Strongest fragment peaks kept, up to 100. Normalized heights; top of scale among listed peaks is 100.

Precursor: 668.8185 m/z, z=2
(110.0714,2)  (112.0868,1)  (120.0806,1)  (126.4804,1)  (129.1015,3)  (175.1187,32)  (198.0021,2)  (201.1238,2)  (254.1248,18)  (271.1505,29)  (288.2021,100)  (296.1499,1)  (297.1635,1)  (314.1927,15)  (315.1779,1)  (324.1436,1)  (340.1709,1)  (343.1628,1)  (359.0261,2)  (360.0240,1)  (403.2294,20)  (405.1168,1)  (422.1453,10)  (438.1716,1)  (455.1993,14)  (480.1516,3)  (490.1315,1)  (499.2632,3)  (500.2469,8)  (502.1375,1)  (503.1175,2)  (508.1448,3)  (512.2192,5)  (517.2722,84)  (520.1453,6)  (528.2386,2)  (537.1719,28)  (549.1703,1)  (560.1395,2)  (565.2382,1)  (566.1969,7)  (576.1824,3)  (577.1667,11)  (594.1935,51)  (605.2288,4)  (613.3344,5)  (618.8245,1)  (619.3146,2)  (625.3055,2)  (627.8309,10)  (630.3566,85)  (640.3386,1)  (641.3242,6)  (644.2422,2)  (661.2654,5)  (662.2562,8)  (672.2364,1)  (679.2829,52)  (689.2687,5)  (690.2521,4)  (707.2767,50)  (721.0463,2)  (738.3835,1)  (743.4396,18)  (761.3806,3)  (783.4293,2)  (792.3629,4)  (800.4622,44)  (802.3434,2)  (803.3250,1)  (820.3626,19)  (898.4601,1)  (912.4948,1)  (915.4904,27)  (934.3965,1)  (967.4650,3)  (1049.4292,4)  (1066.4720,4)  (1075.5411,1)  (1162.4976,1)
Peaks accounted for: 175.1187 is y1; 288.2021 is y2; 403.2294 is y3; 517.2722 is y4; 630.3566 is y5; 743.4396 is y6; 800.4622 is y7; 915.4904 is y8; 1066.4720 is y9; 271.1505 is b2; 422.1453 is b3; 537.1719 is b4; 594.1935 is b5; 707.2767 is b6; 820.3626 is b7; 934.3965 is b8; 1049.4292 is b9; 499.2632 is y4-H2O; 500.2469 is y4-NH3; 613.3344 is y5-NH3; 783.4293 is y7-NH3; 898.4601 is y8-NH3; 254.1248 is b2-NH3; 405.1168 is b3-NH3; 520.1453 is b4-NH3; 576.1824 is b5-H2O; 577.1667 is b5-NH3; 689.2687 is b6-H2O; 690.2521 is b6-NH3; 802.3434 is b7-H2O; 566.1969 is a5; 679.2829 is a6; 792.3629 is a7; 343.1628 is internal-IND; 480.1516 is internal-RC[Trioxidation]DG; 112.0868 is imm(R-NH3)
Plausible peptides: {"NRC[Trioxidation]DGLINDIR": 0.90}
Mods: trioxidation on C3; Chemical formula: C51H89N19O21S; Calculated mass: 1335.6201 Da; Bond coverage: 9 of 10; Observed mass: 1335.622 Da; Order not fixed by the main ion series: N1-R2

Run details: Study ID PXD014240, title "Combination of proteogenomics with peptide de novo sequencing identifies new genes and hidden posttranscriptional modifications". Sample origin: Sordaria macrospora. Conditions of this sample: strain: R19027 (wild type); genotype: wild type; genome: PRJNA391581; material: mycelium; time: 7 days; medium: BMM liquid medium; method: trypsin digestion, pH 8. The proteins underwent trypsin digestion.